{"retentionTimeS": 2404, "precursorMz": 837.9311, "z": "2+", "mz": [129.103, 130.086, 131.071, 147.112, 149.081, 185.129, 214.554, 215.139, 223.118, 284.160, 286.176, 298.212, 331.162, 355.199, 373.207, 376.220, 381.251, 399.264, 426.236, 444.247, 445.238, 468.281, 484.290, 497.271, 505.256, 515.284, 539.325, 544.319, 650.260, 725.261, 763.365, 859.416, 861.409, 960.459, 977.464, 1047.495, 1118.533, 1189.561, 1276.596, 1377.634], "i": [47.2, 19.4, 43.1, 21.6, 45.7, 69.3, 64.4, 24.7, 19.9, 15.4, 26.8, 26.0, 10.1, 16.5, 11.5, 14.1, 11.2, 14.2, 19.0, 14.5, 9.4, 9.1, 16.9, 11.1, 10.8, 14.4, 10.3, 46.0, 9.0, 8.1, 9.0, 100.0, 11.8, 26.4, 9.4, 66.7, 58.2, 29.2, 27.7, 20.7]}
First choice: IALTSAASTPEQETQK
Certainty: 99%
Error: +0.3 ppm
Matched intensity: 63%
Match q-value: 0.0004
Protein's organism: Plasmodium falciparum
Neutral mass: 1673.848 Da
Ion assignments:
ion	m/z
y1-H2O	129.103
y1-NH3	130.086
y1	147.112
b2	185.129
LT internal	215.139
ALT internal	286.176
b3	298.212
TSAA internal	331.162
ALTS internal	373.207
y3	376.220
b4-H2O	381.251
b4	399.264
b5-H2O	468.281
y4	505.256
b6-H2O	539.325
y7	859.416
y8	960.459
y9	1047.495
y10	1118.533
y11	1189.561
y12	1276.596
y13	1377.634

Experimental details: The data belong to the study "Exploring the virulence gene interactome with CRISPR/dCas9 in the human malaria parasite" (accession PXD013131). Taxonomy: Plasmodium falciparum 3D7. Experimental condition: strain: 3D7. The peptides come from proteins digested with trypsin. Fragment spectra were generated by HCD and measured on Q Exactive HF-X.